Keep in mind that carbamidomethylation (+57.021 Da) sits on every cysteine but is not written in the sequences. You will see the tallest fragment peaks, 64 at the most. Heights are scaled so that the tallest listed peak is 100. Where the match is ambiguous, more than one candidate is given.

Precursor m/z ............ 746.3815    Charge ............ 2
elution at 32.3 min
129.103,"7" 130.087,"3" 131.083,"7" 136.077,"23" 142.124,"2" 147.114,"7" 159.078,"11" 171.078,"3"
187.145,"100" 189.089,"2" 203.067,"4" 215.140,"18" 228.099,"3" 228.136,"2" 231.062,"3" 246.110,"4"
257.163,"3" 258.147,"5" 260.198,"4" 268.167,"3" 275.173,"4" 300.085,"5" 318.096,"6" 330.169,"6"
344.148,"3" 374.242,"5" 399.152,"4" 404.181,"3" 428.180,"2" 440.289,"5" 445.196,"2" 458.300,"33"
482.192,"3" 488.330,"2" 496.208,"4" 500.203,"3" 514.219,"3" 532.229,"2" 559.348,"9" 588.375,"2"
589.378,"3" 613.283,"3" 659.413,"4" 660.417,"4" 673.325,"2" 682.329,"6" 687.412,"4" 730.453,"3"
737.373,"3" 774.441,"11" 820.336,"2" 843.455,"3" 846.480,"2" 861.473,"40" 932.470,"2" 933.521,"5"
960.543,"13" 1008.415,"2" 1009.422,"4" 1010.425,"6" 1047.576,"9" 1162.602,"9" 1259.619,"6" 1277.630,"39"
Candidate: TIDDSVSSQTPTLK (very strong)
Elemental formula: C62H106N16O26
Mass error: +1.4 ppm
Explained intensity: 72%
Cleavages seen: 11 of 13
Taxon: Trichoplusia ni
Fragment matches:
187.145 → a2
861.473 → y8
1277.630 → y12
458.300 → y4
215.140 → b2
960.543 → y9
774.441 → y7
559.348 → y5
1162.602 → y11
1047.576 → y10
147.114 → y1
129.103 → y1-H2O
318.096 → internal DDS
1259.619 → y12-H2O
330.169 → b3
300.085 → internal DDS-H2O
440.289 → y4-H2O
687.412 → y6
203.067 → internal DS
260.198 → y2
130.087 → y1-NH3
514.219 → b5-H2O
344.148 → internal IDD
231.062 → internal DD
843.455 → y8-H2O
404.181 → internal SSQT
613.283 → b6-H2O
737.373 → p-H2O++
445.196 → b4
532.229 → b5

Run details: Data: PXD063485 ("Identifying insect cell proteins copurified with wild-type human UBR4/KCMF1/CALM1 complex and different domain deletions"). Species: Trichoplusia ni. Conditions of this sample: strain: High Five cells; material: purified recombinant human UBR4/KCMF1/CALM1 complex with copurified insect proteins; extract: HisTrap affinity and size-exclusion purification. Proteins were digested with trypsin. Precursors were fragmented using HCD; instrument: Orbitrap Exploris 480.